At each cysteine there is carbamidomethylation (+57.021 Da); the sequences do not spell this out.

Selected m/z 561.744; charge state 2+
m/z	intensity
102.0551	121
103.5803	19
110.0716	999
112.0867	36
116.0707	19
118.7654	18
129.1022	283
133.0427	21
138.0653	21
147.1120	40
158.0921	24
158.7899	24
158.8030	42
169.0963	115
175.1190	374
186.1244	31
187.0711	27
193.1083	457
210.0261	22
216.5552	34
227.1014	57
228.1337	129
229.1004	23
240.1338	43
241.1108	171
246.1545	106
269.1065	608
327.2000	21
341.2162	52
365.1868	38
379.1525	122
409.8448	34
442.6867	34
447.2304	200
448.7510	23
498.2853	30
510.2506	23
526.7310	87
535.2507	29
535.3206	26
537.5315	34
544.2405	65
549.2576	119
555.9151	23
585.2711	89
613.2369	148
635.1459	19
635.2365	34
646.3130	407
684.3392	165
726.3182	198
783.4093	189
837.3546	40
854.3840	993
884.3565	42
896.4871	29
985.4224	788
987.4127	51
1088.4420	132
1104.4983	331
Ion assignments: 110.0716 is H immonium; 112.0867 is R-NH3 immonium; 133.0427 is C(cam) immonium; 158.0921 is y_1-NH3; 175.1190 is y_1; 241.1108 is a_2; 269.1065 is b_2; 379.1525 is b_3-H2O; 510.2506 is b_4; 613.2369 is y_4; 726.3182 is y_5; 837.3546 is y_6-NH3; 854.3840 is y_6; 985.4224 is y_7
Possible peptides:
* HMQLYCDR 0.99
Elemental formula: C46H71N15O14S2; Monoisotopic mass: 1121.4746 Da; Intensity explained: 54%; Bond coverage: 5 of 7; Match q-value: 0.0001; From protein: DNA replication licensing factor MCM5 (MCM5, P33992); Location: 244-251; Organism: Homo sapiens; Order taken from the database: Y5-D7

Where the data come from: The specimen is from Homo sapiens. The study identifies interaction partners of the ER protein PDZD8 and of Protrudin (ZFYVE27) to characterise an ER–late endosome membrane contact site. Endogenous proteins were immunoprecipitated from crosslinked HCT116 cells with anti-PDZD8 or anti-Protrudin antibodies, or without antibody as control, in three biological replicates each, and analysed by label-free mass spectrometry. The enzyme used for digestion was trypsin. The experiment used Q Exactive Plus as its mass spectrometer. Fragment peaks have been charge-reduced to 1+ wherever their charge could be determined.